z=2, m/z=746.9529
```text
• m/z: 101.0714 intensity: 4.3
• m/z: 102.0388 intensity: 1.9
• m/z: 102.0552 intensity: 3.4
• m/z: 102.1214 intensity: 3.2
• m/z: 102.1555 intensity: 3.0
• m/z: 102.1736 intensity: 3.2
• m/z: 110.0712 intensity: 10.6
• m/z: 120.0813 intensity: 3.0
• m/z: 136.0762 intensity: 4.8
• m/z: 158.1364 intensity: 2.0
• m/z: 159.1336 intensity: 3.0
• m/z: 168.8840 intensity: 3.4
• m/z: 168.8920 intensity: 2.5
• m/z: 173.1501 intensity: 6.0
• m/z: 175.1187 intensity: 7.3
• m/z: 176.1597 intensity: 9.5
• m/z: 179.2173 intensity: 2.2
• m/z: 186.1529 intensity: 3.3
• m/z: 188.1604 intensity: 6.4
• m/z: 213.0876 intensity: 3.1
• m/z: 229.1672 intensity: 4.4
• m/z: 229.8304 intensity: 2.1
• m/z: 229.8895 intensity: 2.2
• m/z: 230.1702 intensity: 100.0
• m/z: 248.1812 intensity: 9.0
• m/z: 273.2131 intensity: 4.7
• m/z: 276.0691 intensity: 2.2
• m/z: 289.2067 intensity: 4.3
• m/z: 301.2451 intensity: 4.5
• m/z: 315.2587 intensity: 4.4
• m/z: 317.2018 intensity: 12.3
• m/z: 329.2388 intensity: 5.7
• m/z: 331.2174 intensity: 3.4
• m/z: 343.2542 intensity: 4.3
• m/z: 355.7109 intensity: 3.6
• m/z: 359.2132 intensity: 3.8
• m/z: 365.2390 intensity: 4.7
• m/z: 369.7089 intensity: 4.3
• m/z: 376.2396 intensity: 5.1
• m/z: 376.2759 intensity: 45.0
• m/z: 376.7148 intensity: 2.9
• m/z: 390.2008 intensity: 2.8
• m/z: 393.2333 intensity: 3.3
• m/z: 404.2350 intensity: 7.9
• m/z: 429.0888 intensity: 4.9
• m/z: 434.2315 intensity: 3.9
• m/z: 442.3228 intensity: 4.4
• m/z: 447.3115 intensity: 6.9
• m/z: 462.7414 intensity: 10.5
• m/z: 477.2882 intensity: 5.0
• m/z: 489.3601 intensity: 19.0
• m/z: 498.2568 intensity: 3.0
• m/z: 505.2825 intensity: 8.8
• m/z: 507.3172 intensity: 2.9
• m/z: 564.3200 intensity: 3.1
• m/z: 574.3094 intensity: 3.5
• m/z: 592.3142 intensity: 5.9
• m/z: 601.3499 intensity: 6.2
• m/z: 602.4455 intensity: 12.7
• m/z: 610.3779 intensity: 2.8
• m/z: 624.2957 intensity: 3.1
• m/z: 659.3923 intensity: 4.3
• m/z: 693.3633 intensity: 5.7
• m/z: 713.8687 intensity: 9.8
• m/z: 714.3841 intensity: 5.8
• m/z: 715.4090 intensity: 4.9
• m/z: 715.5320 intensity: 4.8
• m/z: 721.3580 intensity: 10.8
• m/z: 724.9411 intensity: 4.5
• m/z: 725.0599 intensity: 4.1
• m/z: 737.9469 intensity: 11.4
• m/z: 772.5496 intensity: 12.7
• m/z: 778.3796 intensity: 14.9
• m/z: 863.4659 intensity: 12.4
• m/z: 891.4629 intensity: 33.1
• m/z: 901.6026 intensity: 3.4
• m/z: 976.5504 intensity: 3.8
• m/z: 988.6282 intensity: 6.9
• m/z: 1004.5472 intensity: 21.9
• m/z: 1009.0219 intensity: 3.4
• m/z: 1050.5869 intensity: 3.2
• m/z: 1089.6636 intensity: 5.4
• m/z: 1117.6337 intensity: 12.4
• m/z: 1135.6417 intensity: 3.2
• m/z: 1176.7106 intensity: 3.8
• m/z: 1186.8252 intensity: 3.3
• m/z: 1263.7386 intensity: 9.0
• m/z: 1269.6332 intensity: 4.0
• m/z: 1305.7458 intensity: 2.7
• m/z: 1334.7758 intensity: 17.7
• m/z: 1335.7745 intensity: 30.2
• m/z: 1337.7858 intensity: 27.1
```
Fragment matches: 376.2759 [y1 +K(tmt)], 489.3601 [y2 +L], 602.4455 [y3 +L], 715.5320 [y4 +L], 772.5496 [y5 +G], 988.6282 [y7 +SE], 1089.6636 [y8 +T], 1176.7106 [y9 +S], 317.2018 [b1 +(tmt)-S], 404.2350 [b2 +S], 505.2825 [b3 +T], 592.3142 [b4 +S], 721.3580 [b5 +E], 778.3796 [b6 +G], 891.4629 [b7 +L], 1004.5472 [b8 +L], 1117.6337 [b9 +L], 574.3094 [b4-H2O], 289.2067 [a1], 376.2396 [a2], 477.2882 [a3], 564.3200 [a4], 693.3633 [a5], 863.4659 [a7], 976.5504 [a8], 737.9469 [prec-H2O++], 102.0552 [imm E], 230.1702 [intact tag]
Proposed sequence: (tmt)-SSTSEGLLLK(tmt) [almost certain, 99%]
PTMs: a TMT 6/10/11-plex tag on the N-terminus and a TMT 6/10/11-plex tag on K10
Theoretical neutral mass: 1491.8914 Da
Intensity explained: 53%
Bonds covered: 9 of 9
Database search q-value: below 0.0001
Precursor neutral mass: 1491.891 Da
Stretches of unproven order: none

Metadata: Sample: Rattus norvegicus. Recorded for this sample: strain: INS-1E; material: cell lysate; medium: Krebs-Ringer bicarbonate HEPES buffer; multiplexed conditions: high glucose 16.7 mM and low glucose 2.5 mM at 5, 30 and 60 min. The proteins were cleaved with trypsin. Acquisition instrument: LTQ Orbitrap Elite.